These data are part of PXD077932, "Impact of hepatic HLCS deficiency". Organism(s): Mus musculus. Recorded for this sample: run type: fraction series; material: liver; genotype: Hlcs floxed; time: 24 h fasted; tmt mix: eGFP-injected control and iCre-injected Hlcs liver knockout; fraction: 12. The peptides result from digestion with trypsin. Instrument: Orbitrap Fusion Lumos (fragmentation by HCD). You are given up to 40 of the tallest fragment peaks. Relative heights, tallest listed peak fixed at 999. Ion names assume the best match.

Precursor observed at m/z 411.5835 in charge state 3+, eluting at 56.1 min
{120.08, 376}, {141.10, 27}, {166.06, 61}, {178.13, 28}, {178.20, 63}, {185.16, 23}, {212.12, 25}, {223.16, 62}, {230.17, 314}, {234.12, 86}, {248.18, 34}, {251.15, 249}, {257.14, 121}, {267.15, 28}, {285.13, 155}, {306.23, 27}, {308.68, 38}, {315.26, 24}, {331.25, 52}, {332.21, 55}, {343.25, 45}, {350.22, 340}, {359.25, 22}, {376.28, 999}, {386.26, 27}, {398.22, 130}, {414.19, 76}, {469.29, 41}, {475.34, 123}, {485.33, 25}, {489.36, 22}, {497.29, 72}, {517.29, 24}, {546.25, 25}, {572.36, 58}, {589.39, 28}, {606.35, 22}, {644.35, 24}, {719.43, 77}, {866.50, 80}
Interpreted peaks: immonium F at 120.08 | a2 at 185.16 | int(LH-CO) at 223.16 | whole tag at 230.17 | int(LH) at 251.15 | int(HF-CO) at 257.14 | int(HF) at 285.13 | b3-H2O at 332.21 | b3 at 350.22 | y1-NH3 at 359.25 | y1 at 376.28 | int(LHF) at 398.22 | a4 at 469.29 | y2 at 475.34 | b4 at 497.29 | int(HFFN) at 546.25 | y3-NH3 at 572.36 | y3 at 589.39 | b5 at 644.35 | y4-NH3 at 719.43 | y5-NH3 at 866.50
Call: VLHFFNVK[TMT6plex] (prob. 99%)
Modifications: a TMT 6/10/11-plex tag on K8
Intensity explained: 82%
From protein: SEC24 homolog D, COPII coat complex component (Sec24d, Q6NXL1)
Observed mass: 1231.729 Da
Order not fixed by the main ion series: V1-H3